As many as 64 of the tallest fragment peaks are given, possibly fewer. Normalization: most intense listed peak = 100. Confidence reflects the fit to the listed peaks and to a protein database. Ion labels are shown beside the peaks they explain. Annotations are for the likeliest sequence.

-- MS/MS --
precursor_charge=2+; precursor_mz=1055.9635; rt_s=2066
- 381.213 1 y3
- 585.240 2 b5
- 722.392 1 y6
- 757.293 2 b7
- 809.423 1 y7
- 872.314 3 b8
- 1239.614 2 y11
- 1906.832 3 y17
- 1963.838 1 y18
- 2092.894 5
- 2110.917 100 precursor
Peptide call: FGHNEGDDPTMTSPLMYAK
Probability correct: 90%
Mods: none
Elemental formula: C91H135N23O31S2
Taxon: Caulobacter vibrioides
Order not fixed by the main ion series: H3-E5, G6-D7, P9-T12, P14-M16, Y17-K19

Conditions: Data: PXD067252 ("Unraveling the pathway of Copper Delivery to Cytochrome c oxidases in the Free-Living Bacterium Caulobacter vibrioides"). Taxonomy: Caulobacter vibrioides NA1000. Conditions of this sample: strain: NA1000; material: whole cells. Digestion enzyme: trypsin. Which instrument? timsTOF Pro.